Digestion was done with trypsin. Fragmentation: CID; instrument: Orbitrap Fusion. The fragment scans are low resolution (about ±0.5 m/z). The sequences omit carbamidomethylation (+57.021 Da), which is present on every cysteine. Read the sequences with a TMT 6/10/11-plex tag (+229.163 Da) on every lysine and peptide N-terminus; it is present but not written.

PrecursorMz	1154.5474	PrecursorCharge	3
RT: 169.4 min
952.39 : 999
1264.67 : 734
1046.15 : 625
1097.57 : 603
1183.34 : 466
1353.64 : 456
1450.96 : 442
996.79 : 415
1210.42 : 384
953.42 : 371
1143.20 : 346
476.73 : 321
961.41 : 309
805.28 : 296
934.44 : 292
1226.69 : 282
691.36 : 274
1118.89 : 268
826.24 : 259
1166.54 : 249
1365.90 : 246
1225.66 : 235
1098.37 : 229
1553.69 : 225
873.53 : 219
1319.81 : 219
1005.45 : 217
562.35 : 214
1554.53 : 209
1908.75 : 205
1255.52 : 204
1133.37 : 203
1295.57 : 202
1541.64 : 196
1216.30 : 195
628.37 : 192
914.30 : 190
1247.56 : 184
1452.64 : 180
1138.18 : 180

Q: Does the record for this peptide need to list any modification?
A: Yes. Modification entry: oxidation on M3.

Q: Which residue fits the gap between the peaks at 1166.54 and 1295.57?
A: It works out to 129.03, which fits glutamate (E) (residue mass 129.04).

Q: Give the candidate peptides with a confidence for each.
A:
* NSM[+15.9949]TFSGPVEDMFGYTVQQYENEEGK | 0.90

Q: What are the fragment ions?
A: 562.35 y3; 691.36 y4; 805.28 y5; 826.24 b5; 873.53 b14++; 934.44 y6; 961.41 y14++; 996.79 b16-H2O++; 1005.45 b16++; 1046.15 b17-H2O++; 1097.57 y7; 1098.37 y7 isotope; 1118.89 b18++; 1166.54 b9; 1183.34 b19++; 1225.66 y8; 1255.52 b20-H2O++; 1264.67 b20++; 1295.57 b10; 1353.64 y9; 1450.96 b23++; 1452.64 y10; 1541.64 b12; 1553.69 y11; 1554.53 y11 isotope; 1908.75 b15

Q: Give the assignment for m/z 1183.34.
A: m/z 1183.34 represents b19++, namely the first 19 residues (NSMTFSGPVEDMFGYTVQQ), charge 2+.

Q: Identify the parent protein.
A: Integrin alpha-1 (ITGA1, P56199), residues 35 to 60.